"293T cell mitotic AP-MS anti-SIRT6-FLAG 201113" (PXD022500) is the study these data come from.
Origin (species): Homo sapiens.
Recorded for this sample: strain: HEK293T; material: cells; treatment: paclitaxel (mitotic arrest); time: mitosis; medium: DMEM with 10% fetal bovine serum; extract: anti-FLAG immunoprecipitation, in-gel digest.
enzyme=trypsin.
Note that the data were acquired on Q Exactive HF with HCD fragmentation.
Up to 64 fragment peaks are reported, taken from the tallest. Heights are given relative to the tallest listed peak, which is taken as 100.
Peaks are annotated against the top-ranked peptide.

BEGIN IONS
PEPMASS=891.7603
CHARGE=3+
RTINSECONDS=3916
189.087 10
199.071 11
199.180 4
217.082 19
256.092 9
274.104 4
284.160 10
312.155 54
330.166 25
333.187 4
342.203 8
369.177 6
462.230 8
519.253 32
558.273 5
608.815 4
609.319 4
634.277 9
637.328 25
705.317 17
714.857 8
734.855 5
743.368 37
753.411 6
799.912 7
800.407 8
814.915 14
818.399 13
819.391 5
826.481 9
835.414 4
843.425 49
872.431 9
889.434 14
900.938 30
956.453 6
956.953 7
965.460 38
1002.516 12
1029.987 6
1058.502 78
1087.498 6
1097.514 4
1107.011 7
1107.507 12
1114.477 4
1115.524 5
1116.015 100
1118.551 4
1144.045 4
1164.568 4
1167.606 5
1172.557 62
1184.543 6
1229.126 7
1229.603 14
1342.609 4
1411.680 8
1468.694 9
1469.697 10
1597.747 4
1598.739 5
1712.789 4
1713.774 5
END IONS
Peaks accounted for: [(333.187, "y3"), (519.253, "y4"), (634.277, "y5"), (705.317, "y6"), (818.399, "y7"), (889.434, "y8"), (1002.516, "y9"), (637.328, "y11++"), (743.368, "y13++"), (799.912, "y14++"), (843.425, "y15++"), (900.938, "y16++"), (965.460, "y17++"), (1058.502, "y18++"), (1116.015, "y19++"), (1172.557, "y20++"), (217.082, "b2"), (330.166, "b3"), (558.273, "b5"), (1468.694, "y13-NH3"), (734.855, "y13-NH3++"), (956.453, "y17-H2O++"), (956.953, "y17-NH3++"), (1107.011, "y19-H2O++"), (1107.507, "y19-NH3++"), (199.071, "b2-H2O"), (312.155, "b3-H2O"), (189.087, "a2"), (342.203, "internal-ILD"), (800.407, "y14++ isotope"), (1469.697, "y13-NH3 isotope")]
Match: DTILDWEDSLPDRDLALADE(cam)ASR
Probability correct: 0.50
Next best: DTILDWEDSLPDRDLALAD(cam)EASR - 0.25
The fragments leave the site open.